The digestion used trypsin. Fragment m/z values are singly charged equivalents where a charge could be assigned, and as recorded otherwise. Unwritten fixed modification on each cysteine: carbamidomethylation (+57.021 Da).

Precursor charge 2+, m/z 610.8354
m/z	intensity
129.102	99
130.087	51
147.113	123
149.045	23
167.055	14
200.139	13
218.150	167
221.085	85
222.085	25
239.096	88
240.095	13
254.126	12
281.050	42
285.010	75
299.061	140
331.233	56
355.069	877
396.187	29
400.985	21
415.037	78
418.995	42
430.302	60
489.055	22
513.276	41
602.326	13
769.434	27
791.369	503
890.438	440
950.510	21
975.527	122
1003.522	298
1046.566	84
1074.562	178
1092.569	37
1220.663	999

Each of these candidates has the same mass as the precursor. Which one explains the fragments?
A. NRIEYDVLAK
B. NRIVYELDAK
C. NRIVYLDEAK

Option A, NRIEYDVLAK. How many b and y ions match? 10 for A, 5 for B and 5 for C.

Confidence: 99%
Peaks accounted for: 1220.663 p, 791.369 b6, 890.438 b7, 1003.522 b8, 1074.562 b9, 218.150 y2, 147.113 y1, 975.527 a8, 129.102 y1-H2O, 1046.566 a9, 430.302 y4, 331.233 y3, 130.087 y1-NH3, 513.276 b4, 396.187 b6^2, 200.139 y2-H2O, 602.326 p-NH3^2, 254.126 b2-NH3